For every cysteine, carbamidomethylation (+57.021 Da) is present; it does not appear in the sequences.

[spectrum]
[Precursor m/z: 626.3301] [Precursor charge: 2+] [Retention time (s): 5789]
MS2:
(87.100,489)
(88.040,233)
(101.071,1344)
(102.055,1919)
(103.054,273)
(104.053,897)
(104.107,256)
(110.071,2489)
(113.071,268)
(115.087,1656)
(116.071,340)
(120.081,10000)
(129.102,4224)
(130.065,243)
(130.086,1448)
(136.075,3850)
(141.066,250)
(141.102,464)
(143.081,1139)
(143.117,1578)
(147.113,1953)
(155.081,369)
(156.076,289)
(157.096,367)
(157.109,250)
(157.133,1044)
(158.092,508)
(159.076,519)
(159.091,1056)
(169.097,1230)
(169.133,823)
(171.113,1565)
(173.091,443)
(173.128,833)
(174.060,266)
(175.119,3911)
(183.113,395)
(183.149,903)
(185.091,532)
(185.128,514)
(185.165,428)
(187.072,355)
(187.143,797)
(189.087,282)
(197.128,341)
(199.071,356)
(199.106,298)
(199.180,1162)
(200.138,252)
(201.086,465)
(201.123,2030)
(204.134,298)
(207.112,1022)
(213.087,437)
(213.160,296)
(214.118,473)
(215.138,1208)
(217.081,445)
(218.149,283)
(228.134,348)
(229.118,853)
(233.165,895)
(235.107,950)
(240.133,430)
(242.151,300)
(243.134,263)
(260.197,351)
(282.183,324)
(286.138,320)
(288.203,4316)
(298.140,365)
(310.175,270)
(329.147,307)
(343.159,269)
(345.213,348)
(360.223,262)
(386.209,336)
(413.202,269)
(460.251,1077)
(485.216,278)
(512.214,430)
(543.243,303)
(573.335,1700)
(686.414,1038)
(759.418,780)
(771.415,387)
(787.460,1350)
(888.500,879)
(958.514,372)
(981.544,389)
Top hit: ESFTTLLGDLR
Confidence: near certain
Modified residues: none
Elemental formula: C55H90N14O19
Share of listed intensity explained: 33%
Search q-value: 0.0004
Species: Phaeocystis antarctica
Fragment ions: y1 +R = 175.119, y2 +L = 288.203, y4 +GD = 460.251, y5 +L = 573.335, y6 +L = 686.414, y7 +T = 787.460, b2 +ES = 217.081, y1-H2O = 157.109, y1-NH3 = 158.092, b2-H2O = 199.071, a1 = 102.055, a2 = 189.087, int LGD = 286.138, imm D = 88.040, imm F = 120.081

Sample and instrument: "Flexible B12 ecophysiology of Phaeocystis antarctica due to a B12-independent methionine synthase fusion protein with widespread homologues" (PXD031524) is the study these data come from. Biological source: Phaeocystis antarctica. Digestion: trypsin. Spectra were acquired on Q Exactive.